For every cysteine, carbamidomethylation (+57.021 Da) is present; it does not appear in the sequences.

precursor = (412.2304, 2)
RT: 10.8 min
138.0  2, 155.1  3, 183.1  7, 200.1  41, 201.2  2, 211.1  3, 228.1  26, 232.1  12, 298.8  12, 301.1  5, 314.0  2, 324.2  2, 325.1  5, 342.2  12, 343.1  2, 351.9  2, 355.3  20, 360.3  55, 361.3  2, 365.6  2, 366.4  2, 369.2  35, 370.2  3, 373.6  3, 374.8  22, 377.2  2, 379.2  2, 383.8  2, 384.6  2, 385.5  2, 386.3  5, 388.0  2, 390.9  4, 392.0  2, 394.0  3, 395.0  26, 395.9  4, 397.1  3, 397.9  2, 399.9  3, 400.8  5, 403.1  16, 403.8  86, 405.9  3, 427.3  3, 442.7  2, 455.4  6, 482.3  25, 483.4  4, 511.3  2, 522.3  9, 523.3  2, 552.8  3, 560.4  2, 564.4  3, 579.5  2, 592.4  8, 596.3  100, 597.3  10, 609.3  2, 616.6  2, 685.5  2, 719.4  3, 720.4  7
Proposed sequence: NLNIHRG
P(correct): 0.99
Alternative assignments: -
Mods: none
Calculated monoisotopic mass: 822.4460 Da
Backbone bonds with an ion: 6 of 6
From protein: Isopentenyl-diphosphate delta-isomerase (fni, A6QJI7)
Protein positions: 343-349
Order not fixed by the main ion series: none
Peak identities:
138.0  2 ?, 155.1  3 ?, 183.1  7 ?, 200.1  41 a2, 201.2  2 ?, 211.1  3 b2-NH3, 228.1  26 b2, 232.1  12 y2, 298.8  12 y5^2, 301.1  5 ?, 314.0  2 ?, 324.2  2 ?, 325.1  5 b3-NH3, 342.2  12 b3, 343.1  2 ?, 351.9  2 ?, 355.3  20 y6^2, 360.3  55 ?, 361.3  2 ?, 365.6  2 ?, 366.4  2 ?, 369.2  35 y3, 370.2  3 y3 isotope, 373.6  3 ?, 374.8  22 b6^2, 377.2  2 ?, 379.2  2 ?, 383.8  2 ?, 384.6  2 ?, 385.5  2 ?, 386.3  5 ?, 388.0  2 ?, 390.9  4 ?, 392.0  2 ?, 394.0  3 ?, 395.0  26 ?, 395.9  4 ?, 397.1  3 ?, 397.9  2 ?, 399.9  3 ?, 400.8  5 ?, 403.1  16 p-H2O^2, 403.8  86 ?, 405.9  3 ?, 427.3  3 a4, 442.7  2 ?, 455.4  6 b4, 482.3  25 y4, 483.4  4 y4 isotope, 511.3  2 ?, 522.3  9 ?, 523.3  2 ?, 552.8  3 ?, 560.4  2 ?, 564.4  3 ?, 579.5  2 ?, 592.4  8 b5, 596.3  100 y5, 597.3  10 y5 isotope, 609.3  2 ?, 616.6  2 ?, 685.5  2 ?, 719.4  3 ?, 720.4  7 a6

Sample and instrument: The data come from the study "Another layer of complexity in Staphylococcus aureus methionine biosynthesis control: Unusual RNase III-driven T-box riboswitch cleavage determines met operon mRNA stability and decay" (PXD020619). organism=Staphylococcus aureus subsp. aureus str. Newman. Sample conditions: strain: Newman; material: cells; medium: chemically defined medium without methionine; treatment: methionine addition after methionine deprivation; dose: 10 mM methionine; time: 240 min after methionine addition; method: Orbitrap Elite, label-free. The protease used was trypsin. The data were collected using CID fragmentation. Fragment m/z values are accurate only to about 0.5.